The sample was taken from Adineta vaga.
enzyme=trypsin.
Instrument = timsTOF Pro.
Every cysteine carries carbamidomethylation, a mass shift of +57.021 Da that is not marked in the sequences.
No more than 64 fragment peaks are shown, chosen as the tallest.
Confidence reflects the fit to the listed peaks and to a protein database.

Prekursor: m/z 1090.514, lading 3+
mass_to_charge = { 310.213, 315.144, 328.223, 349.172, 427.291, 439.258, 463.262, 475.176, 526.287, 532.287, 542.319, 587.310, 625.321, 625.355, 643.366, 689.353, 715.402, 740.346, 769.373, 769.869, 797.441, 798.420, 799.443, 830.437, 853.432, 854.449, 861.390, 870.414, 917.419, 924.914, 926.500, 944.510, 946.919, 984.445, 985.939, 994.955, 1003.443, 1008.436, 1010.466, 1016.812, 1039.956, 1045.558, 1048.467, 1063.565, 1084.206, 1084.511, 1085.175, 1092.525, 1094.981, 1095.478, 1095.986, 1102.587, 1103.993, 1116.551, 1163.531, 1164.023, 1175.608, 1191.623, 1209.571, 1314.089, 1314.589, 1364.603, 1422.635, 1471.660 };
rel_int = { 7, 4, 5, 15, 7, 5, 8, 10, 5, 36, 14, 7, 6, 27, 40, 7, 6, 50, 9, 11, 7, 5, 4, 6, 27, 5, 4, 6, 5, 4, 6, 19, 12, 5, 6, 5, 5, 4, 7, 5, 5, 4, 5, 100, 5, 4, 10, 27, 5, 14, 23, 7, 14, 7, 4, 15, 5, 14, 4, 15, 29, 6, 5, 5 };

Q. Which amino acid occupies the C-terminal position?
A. K, lysine.

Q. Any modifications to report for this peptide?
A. Nope.

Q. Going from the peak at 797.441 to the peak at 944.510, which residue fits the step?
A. Delta = 147.069; match: phenylalanine (F) (residue mass 147.068).

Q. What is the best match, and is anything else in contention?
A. LTIVDTPGFGDSVDNSNCWQPIIDYIDSK
Confidence: very strong

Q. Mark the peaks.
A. 1063.57 [y(9)+], 740.35 [y(6)+], 643.37 [b(6)+], 532.29 [y(9)++], 1314.59 [y(23)++ isotope], 625.36 [b(6)-H2O+], 853.43 [y(7)+], 944.51 [b(9)+], 1314.09 [y(23)++], 349.17 [y(3)+], 542.32 [b(5)+], 1191.62 [y(10)+], 769.87 [y(12)++ isotope], 475.18 [int CWQ], 769.37 [y(12)++], 797.44 [b(8)+], 310.21 [b(3)-H2O+], 587.31 [y(10)-H2O++], 689.35 [y(11)++], 1116.55 [b(11)+], 427.29 [b(4)+], 715.40 [int PIIDYI], 625.32 [y(5)+], 926.50 [b(9)-H2O+], 1364.60 [y(24)++], 1471.66 [y(26)++], 439.26 [int PIID], 328.22 [b(3)+], 984.45 [y(16)++], 315.14 [int WQ], 1084.51 [parent-H2O+++], 861.39 [y(14)-NH3++], 1045.56 [y(9)-H2O+]

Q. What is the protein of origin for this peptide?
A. Septin-type G domain-containing protein (XAT740_LOCUS27821, A0A815CAJ5, Adineta ricciae), residues 287 to 315; it is shared, with other genes numbering 9.

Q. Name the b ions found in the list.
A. b3, b4, b5, b6, b8, b9 and b11.

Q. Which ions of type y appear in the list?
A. y3, y5, y6, y7, y9, y10, y11, y12, y16, y23, y24 and y26.